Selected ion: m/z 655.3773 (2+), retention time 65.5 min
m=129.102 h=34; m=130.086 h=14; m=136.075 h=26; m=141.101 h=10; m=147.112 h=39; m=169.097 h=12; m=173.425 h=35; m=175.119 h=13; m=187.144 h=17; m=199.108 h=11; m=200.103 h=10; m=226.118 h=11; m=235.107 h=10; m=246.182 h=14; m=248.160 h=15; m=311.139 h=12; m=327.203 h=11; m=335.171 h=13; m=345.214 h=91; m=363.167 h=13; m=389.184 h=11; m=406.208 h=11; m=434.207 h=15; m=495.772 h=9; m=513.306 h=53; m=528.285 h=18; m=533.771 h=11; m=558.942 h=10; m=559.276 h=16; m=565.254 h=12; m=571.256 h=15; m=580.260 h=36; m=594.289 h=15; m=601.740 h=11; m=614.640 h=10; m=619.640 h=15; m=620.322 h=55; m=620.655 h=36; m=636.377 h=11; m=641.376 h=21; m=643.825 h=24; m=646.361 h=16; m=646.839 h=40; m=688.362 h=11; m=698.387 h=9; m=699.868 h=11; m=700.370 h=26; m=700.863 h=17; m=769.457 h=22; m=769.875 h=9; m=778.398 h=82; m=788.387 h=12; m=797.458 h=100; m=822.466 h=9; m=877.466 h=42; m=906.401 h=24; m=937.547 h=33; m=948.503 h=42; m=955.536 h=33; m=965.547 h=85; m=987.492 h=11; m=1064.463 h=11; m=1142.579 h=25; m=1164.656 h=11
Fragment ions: {"y1": 147.11, "y2": 248.16, "y3": 345.21, "y5": 513.31, "b4": 528.29, "b5": 641.38, "b6": 698.39, "b7": 797.46, "b9": 965.55, "y1-H2O": 129.10, "y1-NH3": 130.09, "y3-H2O": 327.20, "b9-NH3": 948.50, "a7": 769.46, "a9": 937.55}
Ranking:
- RLEELGVPAPTK | firm
Elemental formula: C58H100N16O18
Calculated monoisotopic mass: 1308.7402 Da
Matched intensity: 39%
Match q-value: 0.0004

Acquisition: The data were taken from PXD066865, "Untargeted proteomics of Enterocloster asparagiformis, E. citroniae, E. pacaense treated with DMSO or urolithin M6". The sample: material: cell lysate; treatment: vehicle (DMSO); time: 4 h. Protease for the digest: trypsin. Which instrument? Orbitrap Fusion.